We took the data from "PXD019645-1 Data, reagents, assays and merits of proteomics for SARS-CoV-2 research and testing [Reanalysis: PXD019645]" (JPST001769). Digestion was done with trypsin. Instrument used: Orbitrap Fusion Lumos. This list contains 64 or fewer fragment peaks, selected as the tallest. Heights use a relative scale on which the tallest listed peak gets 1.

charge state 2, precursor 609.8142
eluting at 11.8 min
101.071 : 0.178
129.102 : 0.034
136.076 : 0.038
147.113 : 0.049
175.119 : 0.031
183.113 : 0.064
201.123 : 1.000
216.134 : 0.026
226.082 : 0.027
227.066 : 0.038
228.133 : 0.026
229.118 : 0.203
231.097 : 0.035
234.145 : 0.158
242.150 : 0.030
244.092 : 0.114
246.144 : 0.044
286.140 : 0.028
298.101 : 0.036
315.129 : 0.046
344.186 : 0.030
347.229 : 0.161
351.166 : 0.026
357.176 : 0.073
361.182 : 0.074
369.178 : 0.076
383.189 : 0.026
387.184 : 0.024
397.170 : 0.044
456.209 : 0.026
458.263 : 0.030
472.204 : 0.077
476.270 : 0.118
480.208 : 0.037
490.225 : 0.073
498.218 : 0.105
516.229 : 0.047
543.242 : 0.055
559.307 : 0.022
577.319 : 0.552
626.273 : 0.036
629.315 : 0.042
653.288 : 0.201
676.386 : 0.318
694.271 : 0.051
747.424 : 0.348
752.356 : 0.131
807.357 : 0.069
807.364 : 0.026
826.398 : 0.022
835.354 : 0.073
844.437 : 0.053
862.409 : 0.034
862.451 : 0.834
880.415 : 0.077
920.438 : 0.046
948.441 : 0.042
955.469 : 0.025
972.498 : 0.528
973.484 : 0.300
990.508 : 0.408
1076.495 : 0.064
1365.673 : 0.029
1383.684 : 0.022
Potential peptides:
  DLQDAVTELSK	99%
Monoisotopic mass: 1217.6139 Da
Bonds covered: 9 of 10
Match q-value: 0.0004
Assignments: a2 = 201.123, y8 = 862.451, y5 = 577.319, y9-18 = 972.498, y9 = 990.508, y7 = 747.424, y6 = 676.386, y9-17 = 973.484, b2 = 229.118, immonium Q = 101.071, y3 = 347.229, y2 = 234.145, y4 = 476.270, internal QD = 244.092, b4 = 472.204, b3 = 357.176, b5 = 543.242, y8-18 = 844.437, y1 = 147.113, internal QDA = 315.129, internal TE = 231.097, y1-18 = 129.102, y4-18 = 458.263, internal LQ = 242.150, internal DAV = 286.140, y2-18 = 216.134, internal DAVT = 387.184, y5-18 = 559.307